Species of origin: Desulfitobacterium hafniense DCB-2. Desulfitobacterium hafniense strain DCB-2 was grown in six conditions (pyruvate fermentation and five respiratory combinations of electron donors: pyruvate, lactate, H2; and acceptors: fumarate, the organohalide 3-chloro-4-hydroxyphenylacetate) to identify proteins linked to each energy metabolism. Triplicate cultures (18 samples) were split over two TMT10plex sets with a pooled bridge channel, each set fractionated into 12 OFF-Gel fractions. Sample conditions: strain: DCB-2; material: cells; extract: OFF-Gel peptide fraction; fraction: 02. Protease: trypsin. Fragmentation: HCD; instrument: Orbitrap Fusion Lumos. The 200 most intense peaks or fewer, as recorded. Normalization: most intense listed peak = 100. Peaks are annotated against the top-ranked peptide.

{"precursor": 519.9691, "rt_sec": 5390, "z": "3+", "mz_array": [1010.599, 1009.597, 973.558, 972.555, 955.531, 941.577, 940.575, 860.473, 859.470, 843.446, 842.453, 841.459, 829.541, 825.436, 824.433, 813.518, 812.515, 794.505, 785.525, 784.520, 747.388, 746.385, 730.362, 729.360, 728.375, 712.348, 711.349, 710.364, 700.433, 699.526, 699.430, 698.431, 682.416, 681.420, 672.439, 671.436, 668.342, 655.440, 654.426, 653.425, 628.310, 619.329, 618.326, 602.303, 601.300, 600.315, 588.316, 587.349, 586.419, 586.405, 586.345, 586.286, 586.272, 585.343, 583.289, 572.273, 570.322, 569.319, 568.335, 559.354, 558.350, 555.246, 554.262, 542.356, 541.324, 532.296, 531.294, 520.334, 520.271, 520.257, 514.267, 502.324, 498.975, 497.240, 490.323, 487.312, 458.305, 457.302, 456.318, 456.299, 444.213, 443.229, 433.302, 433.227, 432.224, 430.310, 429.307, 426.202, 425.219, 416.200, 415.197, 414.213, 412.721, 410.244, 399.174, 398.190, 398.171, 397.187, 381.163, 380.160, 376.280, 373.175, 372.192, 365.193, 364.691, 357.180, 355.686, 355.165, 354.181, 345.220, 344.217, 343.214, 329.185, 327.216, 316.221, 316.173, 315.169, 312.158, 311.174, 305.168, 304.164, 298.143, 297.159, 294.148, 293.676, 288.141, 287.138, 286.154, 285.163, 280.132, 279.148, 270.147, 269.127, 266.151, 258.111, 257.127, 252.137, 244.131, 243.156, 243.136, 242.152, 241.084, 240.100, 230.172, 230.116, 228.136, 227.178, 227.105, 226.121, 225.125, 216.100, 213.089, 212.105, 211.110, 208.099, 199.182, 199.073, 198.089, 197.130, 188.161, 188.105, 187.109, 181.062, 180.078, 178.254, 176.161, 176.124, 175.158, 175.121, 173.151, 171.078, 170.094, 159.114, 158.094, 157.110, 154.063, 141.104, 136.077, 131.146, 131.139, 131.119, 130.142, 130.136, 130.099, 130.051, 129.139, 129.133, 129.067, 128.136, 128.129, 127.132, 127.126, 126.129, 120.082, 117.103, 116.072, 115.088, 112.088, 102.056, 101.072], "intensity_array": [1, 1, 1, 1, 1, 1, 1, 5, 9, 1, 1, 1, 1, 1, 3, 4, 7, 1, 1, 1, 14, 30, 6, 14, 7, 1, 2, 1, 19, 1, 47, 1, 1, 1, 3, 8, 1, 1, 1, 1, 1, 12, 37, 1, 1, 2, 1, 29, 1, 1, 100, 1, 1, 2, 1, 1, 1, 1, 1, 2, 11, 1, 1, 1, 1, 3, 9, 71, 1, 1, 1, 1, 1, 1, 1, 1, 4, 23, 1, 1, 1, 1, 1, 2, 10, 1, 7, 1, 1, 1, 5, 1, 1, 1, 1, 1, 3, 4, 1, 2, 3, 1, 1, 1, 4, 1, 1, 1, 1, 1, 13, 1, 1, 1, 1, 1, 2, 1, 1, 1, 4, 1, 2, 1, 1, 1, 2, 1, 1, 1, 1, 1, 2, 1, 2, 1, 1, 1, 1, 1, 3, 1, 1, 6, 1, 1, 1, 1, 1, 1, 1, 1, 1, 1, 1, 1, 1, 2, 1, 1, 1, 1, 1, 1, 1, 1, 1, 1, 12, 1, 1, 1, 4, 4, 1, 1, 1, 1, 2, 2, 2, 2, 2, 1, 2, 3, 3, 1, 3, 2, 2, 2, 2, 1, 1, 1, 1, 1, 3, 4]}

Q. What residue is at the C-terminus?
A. Arginine (R)

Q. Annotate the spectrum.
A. 586.345: b3 | 699.430: b4 | 618.326: y5 | 746.385: y6 | 587.349: b3 isotope | 457.302: b2 | 700.433: b4 isotope | 729.360: y6-NH3 | 747.388: y6 isotope | 344.217: b1 | 175.121: y1 | 619.329: y5 isotope | 558.350: a3 | 432.224: y3 | 859.470: y7 | 531.294: y4 | 671.436: a4 | 812.515: b5 | 429.307: a2 | 728.375: y6-H2O | 730.362: y6-NH3 isotope | 230.172: cleaved tag | 415.197: y3-NH3 | 860.473: y7 isotope | 813.518: b5 isotope | 101.072: immonium Q | 458.305: b2 isotope | 364.691: y6-H2O^2+ | 304.164: y2 | 159.114: SV-CO internal | 158.094: y1-NH3 | 129.133: reporter | 102.056: immonium E | 129.139: reporter | 242.152: LQ internal | 672.439: a4 isotope | 532.296: y4 isotope | 128.136: reporter | 315.169: QSV internal | 559.354: a3 isotope | 287.138: y2-NH3 | 131.139: reporter | 127.132: reporter | 128.129: reporter | 198.089: QS-H2O internal | 258.111: QE internal | 127.126: reporter | 433.227: y3 isotope | 131.146: reporter | 126.129: reporter | 130.136: reporter | 130.142: reporter | 600.315: y5-H2O | 297.159: QSV-H2O internal | 365.193: y6-H2O^2+ isotope | 569.319: b3-NH3 | 228.136: VQ internal | 414.213: y3-H2O | 187.109: SV internal | 316.221: a1 | 345.220: b1 isotope | 972.555: y8 | 199.182: IL-CO internal | 681.420: b4-H2O | 216.100: QS internal | 841.459: y7-H2O | 601.300: y5-NH3 | 784.520: a5 | 430.310: a2 isotope | 311.174: LQS-H2O internal | 973.558: y8 isotope | 416.200: y3-NH3 isotope | 225.125: LE-H2O internal | 240.100: QE-H2O internal | 1009.597: b7-H2O | 1010.599: b7-H2O isotope | 514.267: y4-NH3 | 940.575: b6 | 286.154: y2-H2O | 176.124: y1 isotope | 329.185: LQS internal | 112.088: immonium R-NH3 | 230.116: QE-CO internal | 227.178: IL internal | 188.105: QS-CO internal | 785.525: a5 isotope | 444.213: SVQE internal | 357.180: VQE internal | 955.531: y8-NH3 | 443.229: QSVQ internal | 266.151: y4^2+ | 602.303: y5-NH3 isotope | 941.577: b6 isotope | 316.173: QSV internal isotope | 243.136: LE internal | 305.168: y2 isotope | 243.156: LQ internal isotope | 157.110: y1-H2O | 794.505: b5-H2O | 568.335: b3-H2O | 570.322: b3-NH3 isotope | 288.141: y2-NH3 isotope

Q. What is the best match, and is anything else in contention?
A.
  [TMT6plex]-NLEILQSVQER 99%

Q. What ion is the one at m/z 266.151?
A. The peak at m/z 266.151 belongs to y4^2+, i.e. the last 4 residues (VQER), charge 2+.

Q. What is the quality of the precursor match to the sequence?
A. Taking 519.9648 as the calculated m/z, the error equals +8.3 ppm.

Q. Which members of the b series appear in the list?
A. b1, b2, b3, b4, b5 and b6.